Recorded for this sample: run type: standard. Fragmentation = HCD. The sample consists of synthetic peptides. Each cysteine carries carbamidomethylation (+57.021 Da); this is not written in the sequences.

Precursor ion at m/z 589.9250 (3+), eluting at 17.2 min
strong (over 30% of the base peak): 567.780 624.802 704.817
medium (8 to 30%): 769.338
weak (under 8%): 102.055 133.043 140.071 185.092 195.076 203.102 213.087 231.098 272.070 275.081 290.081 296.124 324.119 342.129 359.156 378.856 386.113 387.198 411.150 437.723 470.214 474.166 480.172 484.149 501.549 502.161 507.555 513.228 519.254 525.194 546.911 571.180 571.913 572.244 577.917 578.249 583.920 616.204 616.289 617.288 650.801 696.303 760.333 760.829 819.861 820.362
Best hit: ETECNPYTRPESER - 0.99
Calculated mass: 1766.7530 Da; Error: +0.1 ppm; Share of listed intensity explained: 85%; Neutral mass: 1766.753 Da; Order not fixed by the main ion series: P10-R14
Fragment assignments: 617.288 [y5] | 387.198 [y6^2+ +R] | 437.723 [y7^2+ +T] | 519.254 [y8^2+ +Y] | 567.780 [y9^2+ +P] | 624.802 [y10^2+ +N] | 704.817 [y11^2+ +C] | 470.214 [y11^3+] | 769.338 [y12^2+ +E] | 513.228 [y12^3+] | 819.861 [y13^2+ +T] | 546.911 [y13^3+] | 231.098 [b2 +ET] | 616.289 [y10-NH3^2+] | 696.303 [y11-NH3^2+] | 760.333 [y12-H2O^2+] | 760.829 [y12-NH3^2+] | 213.087 [b2-H2O] | 342.129 [b3-H2O] | 502.161 [b4-H2O] | 616.204 [b5-H2O] | 102.055 [a1] | 203.102 [a2] | 583.920 [parent-H2O^3+] | 272.070 [int. EC-H2O] | 275.081 [int. CN] | 290.081 [int. EC] | 133.043 [Imm-C(cam)] | 820.362 [y13^2+ M+1]